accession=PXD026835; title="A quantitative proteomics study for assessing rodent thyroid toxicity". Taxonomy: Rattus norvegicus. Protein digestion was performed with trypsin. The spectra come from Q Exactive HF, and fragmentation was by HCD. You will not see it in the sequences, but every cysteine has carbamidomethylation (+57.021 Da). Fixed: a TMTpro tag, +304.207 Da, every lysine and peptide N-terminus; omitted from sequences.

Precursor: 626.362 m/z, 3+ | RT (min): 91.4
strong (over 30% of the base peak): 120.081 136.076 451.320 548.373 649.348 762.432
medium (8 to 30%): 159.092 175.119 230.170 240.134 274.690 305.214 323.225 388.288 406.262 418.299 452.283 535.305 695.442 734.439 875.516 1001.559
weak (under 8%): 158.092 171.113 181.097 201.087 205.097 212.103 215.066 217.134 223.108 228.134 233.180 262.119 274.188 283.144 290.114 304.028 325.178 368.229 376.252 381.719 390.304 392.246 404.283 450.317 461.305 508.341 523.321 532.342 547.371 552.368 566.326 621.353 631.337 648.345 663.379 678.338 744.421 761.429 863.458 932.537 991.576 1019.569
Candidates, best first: {"TENLLGSYFPK": 0.99}
Modified residues: only the fixed ones
Share of listed intensity explained: 75%
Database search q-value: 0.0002
Protein: Proteasome activator complex subunit 1 (Psme1, Q63797)
Protein's organism: Rattus norvegicus
Neutral mass: 1876.064 Da
Peaks accounted for: 120.081 imm F, 136.076 imm Y, 171.113 int. LG, 228.134 int. NL, 274.690 y2^2, 305.214 tag ion, 406.262 b1, 451.320 y1, 535.305 b2, 548.373 y2, 621.353 a3, 631.337 b3-H2O, 649.348 b3, 663.379 y9-NH3^2, 695.442 y3, 734.439 a4, 744.421 b4-H2O, 762.432 b4, 875.516 b5, 932.537 b6, 991.576 a7, 1001.559 b7-H2O, 1019.569 b7